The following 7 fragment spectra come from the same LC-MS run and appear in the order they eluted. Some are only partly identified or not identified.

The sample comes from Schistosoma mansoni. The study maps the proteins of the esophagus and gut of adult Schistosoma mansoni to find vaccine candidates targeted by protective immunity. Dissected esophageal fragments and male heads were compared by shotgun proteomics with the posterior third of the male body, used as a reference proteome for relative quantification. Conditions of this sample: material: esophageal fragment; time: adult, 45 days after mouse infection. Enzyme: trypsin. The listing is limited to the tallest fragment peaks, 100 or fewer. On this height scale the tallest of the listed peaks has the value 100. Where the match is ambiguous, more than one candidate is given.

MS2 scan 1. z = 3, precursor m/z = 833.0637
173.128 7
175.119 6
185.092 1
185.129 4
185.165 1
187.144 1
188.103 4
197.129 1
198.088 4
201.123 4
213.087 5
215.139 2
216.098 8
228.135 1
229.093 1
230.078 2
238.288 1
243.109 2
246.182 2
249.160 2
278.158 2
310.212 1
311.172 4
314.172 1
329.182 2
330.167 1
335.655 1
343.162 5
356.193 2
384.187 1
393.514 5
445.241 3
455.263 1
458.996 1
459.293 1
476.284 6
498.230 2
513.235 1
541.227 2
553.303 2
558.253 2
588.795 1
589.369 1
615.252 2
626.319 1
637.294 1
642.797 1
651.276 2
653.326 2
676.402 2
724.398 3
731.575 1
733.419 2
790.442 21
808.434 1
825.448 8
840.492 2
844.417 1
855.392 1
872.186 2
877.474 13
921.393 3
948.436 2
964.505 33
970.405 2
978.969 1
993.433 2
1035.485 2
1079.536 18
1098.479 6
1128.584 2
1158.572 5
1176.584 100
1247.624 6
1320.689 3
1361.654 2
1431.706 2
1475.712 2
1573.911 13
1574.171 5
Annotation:
m/z 1176.584: y12
m/z 964.505: y10
m/z 790.442: y8
m/z 1079.536: y11
m/z 877.474: y9
m/z 216.098: b2
m/z 173.128: int. IS-28
m/z 175.119: y1
m/z 476.284: y4
m/z 1247.624: y13
m/z 1158.572: y12-18
m/z 213.087: int. PD
m/z 343.162: int. IND
m/z 188.103: a2
m/z 201.123: int. IS
m/z 198.088: b2-18
m/z 311.172: b3-18
m/z 329.182: b3
m/z 1361.654: y14
m/z 733.419: y7
m/z 1475.712: y15
m/z 215.139: int. TI
m/z 653.326: b6-18
m/z 541.227: b5-17
m/z 230.078: int. ND
m/z 558.253: b5
m/z 676.402: y6
m/z 589.369: y5
m/z 588.795: y12^2+
m/z 228.135: int. IN
m/z 187.144: int. TI-28
m/z 197.129: int. TI-18
m/z 185.092: int. PD-28
m/z 229.093: int. NN
Peptide matches:
1. NTINDISTYNNAPDSSGGSITTVR (firm)

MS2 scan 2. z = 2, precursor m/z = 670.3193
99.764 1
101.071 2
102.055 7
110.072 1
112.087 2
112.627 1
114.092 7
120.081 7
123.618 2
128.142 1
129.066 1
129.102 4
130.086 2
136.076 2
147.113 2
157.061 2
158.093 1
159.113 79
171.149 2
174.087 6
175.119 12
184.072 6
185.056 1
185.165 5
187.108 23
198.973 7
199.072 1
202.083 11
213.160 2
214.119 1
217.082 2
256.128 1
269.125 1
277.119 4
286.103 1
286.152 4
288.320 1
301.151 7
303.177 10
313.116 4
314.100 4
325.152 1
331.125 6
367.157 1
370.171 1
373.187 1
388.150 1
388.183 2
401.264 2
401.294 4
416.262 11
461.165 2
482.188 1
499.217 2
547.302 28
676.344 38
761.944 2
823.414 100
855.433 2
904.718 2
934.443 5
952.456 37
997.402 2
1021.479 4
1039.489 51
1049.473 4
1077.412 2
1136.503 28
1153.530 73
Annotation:
m/z 823.414: y6
m/z 159.113: a2
m/z 1153.530: y9
m/z 1039.489: y8
m/z 676.344: y5
m/z 952.456: y7
m/z 547.302: y4
m/z 1136.503: y9-17
m/z 187.108: b2
m/z 175.119: y1
m/z 416.262: y3
m/z 202.083: int. NS
m/z 303.177: y2
m/z 120.081: imm. F
m/z 102.055: imm. E
m/z 301.151: b3
m/z 174.087: int. NS-28
m/z 331.125: int. NSE
m/z 184.072: int. NS-18
m/z 934.443: y7-18
m/z 277.119: int. EF
m/z 313.116: int. NSE-18
m/z 286.152: y2-17
m/z 1021.479: y8-18
m/z 217.082: int. SE
m/z 101.071: imm. Q
m/z 112.087: imm. R-17
m/z 388.183: b4
m/z 499.217: b5-18
m/z 214.119: int. VN
m/z 370.171: b4-18
m/z 199.072: int. SE-18
m/z 373.187: int. MLQ
m/z 158.093: y1-17
Peptide matches:
1. SVNSEFEMLQR (firm)

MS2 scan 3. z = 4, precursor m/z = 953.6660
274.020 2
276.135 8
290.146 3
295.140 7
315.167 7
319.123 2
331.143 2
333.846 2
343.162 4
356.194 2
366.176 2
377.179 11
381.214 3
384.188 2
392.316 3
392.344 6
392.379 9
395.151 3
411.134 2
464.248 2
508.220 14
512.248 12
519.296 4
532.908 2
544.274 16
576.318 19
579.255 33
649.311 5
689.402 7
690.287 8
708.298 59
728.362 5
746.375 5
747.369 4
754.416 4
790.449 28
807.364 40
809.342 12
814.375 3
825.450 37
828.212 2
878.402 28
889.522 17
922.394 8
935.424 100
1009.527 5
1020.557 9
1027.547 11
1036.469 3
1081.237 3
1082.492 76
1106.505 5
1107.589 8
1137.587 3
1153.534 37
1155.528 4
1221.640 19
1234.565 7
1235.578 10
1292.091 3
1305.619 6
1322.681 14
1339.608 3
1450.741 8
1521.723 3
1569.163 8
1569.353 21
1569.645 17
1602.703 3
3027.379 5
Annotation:
m/z 935.424: y9
m/z 1082.492: y10
m/z 708.298: y6
m/z 807.364: y7
m/z 1153.534: y11
m/z 579.255: y5
m/z 878.402: y8
m/z 1569.645: y14-17
m/z 508.220: y4
m/z 809.342: b6
m/z 512.248: b4
m/z 377.179: y3
m/z 276.135: int. AFG
m/z 690.287: y6-18
m/z 649.311: b5
m/z 1106.505: b9
m/z 290.146: y2
m/z 1339.608: y12
m/z 395.151: int. PHC(cam)
Peptide matches:
1. VEWPHC(cam)PSISEIRDQSSC(cam)GSC(cam)WAFGAVEAMSDR (good)

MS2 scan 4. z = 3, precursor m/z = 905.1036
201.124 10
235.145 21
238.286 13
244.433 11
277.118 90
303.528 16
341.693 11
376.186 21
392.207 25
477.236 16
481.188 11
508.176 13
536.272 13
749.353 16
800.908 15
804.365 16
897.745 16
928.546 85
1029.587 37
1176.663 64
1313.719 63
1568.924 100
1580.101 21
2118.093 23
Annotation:
m/z 277.118: b2
m/z 928.546: y8
m/z 1176.663: y10
m/z 1313.719: y11
m/z 1029.587: y9
m/z 376.186: b3
m/z 477.236: b4
m/z 201.124: int. VT
Peptide matches:
1. (ac)-AYVTSTQFC(cam)NWHFTPSELITLR (good)

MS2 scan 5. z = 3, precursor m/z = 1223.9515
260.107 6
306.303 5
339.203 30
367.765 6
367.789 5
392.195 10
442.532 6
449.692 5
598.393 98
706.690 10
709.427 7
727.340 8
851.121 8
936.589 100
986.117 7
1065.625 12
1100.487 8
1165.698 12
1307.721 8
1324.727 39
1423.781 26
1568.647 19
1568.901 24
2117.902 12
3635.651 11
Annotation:
m/z 936.589: y8
m/z 598.393: y5
m/z 1324.727: y11
m/z 339.203: int. PIQ
m/z 1423.781: y12
m/z 1065.625: y9
m/z 1100.487: b11-18
m/z 1307.721: y11-17
m/z 709.427: y6-17
m/z 260.107: int. VC(cam)
Peptide matches:
1. TSGSSVC(cam)PNDIDISESLLSNGLVC(cam)VEPIQPQLLK (tentative)

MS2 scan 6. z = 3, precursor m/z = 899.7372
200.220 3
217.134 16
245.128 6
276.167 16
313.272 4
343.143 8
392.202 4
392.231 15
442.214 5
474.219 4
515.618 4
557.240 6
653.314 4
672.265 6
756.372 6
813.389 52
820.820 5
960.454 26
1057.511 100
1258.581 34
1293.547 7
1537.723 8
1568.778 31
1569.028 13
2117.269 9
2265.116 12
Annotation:
m/z 1057.511: y9
m/z 813.389: y7
m/z 1258.581: y12
m/z 960.454: y8
m/z 276.167: y2
m/z 217.134: int. PF-28
m/z 343.143: int. PMN
m/z 756.372: y6
m/z 557.240: int. PMNVD
m/z 245.128: int. PF
m/z 672.265: int. PMNVDD
m/z 442.214: int. PMNV
m/z 474.219: b5
Peptide matches:
1. STVGEPMNVDDFFGGSPFGGFFETR (good)

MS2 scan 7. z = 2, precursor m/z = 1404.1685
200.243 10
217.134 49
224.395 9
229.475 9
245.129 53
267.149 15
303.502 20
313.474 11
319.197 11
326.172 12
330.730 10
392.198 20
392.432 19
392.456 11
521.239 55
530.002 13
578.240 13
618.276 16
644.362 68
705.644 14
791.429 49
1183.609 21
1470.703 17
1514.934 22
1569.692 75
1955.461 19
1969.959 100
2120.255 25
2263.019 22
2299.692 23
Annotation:
m/z 1969.959: y17
m/z 644.362: y6
m/z 521.239: int. EPFF
m/z 791.429: y7
m/z 392.198: int. PFF
m/z 618.276: int. PIDYE
m/z 326.172: int. PID
m/z 319.197: y3
Peptide matches:
1. STEPFFEPIDYEAVYLDFPDLTAK (tentative)